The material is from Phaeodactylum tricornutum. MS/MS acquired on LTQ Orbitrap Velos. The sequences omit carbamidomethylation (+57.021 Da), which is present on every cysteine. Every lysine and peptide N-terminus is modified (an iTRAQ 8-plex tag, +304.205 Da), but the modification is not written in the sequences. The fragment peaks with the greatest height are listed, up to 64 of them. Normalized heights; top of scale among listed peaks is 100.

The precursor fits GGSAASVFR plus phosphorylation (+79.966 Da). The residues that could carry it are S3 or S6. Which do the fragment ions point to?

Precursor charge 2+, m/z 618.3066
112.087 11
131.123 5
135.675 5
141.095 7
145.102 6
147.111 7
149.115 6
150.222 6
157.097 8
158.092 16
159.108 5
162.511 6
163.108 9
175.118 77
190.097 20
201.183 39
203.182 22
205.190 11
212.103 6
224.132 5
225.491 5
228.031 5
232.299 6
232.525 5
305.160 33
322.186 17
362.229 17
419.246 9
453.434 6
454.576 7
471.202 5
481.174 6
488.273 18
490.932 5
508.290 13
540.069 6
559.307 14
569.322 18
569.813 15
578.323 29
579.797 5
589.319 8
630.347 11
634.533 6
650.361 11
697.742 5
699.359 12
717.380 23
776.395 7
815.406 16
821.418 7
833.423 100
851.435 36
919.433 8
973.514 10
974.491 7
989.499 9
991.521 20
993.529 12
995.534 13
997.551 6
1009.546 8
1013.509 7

Localization to S3 is in line with y4 at 508.290 and y6 at 650.361; localization to S6 is not. Position of the modification: S3. Written out: GGS[Phospho]AASVFR.

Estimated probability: 0.99
Annotation:
175.118	y1
305.160	y2-NH3
717.380	b6-H3PO4
569.322	parent-H3PO4^2+
488.273	b3-H3PO4
362.229	b1
322.186	y2
158.092	y1-NH3
569.813	parent-H3PO4^2+ isotope
559.307	b4-H3PO4
508.290	y4
630.347	b5-H3PO4
650.361	y6
112.087	R-NH3 immonium
419.246	b2
776.395	y8-H3PO4